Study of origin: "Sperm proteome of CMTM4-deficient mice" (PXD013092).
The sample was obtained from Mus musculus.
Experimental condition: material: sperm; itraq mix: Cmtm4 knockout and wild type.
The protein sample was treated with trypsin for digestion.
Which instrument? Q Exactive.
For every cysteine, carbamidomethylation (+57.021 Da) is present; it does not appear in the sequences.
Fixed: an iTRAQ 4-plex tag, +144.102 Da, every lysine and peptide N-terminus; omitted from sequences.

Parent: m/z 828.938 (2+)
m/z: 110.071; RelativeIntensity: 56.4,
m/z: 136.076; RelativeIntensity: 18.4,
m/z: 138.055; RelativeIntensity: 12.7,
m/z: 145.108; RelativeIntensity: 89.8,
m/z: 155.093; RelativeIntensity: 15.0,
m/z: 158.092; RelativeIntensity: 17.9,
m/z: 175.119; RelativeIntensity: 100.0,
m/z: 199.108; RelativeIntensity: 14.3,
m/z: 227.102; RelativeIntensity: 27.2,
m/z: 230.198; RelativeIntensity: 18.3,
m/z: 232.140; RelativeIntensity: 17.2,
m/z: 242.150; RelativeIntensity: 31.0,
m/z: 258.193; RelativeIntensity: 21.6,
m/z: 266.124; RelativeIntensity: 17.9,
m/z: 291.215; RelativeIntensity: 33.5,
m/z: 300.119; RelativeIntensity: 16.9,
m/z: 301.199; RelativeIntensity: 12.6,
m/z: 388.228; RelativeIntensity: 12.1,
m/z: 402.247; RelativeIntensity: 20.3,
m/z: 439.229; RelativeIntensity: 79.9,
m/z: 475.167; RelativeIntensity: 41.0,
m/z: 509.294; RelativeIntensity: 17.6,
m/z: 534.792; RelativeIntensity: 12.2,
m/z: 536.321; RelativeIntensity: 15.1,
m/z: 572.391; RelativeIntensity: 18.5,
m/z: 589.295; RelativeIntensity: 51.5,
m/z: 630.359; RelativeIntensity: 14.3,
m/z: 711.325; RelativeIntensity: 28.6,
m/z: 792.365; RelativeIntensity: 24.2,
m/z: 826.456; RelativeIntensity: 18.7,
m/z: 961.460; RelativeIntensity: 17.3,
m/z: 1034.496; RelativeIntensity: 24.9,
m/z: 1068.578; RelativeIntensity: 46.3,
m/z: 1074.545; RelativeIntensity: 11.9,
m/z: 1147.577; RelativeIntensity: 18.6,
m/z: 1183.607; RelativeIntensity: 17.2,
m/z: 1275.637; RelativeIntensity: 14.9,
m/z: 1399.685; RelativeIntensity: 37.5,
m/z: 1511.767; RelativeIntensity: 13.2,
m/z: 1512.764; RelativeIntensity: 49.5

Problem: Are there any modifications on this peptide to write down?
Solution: No, nothing to report.

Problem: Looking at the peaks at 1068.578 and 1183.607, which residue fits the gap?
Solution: A difference of 115.029 is observed; it matches aspartate (D), residue mass 115.027.

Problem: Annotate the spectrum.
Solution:
175.119 y1
439.229 y3
826.456 y5
1068.578 y7
534.792 y7++
1183.607 y8
1399.685 y10
258.193 b1
589.295 b4
158.092 y1-NH3
230.198 a1
630.359 int(DLEK)
136.076 Imm-Y
145.108 tag ion

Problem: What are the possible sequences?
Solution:
1. LSEDLEKDYTR	high

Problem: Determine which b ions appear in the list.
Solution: b1 and b4.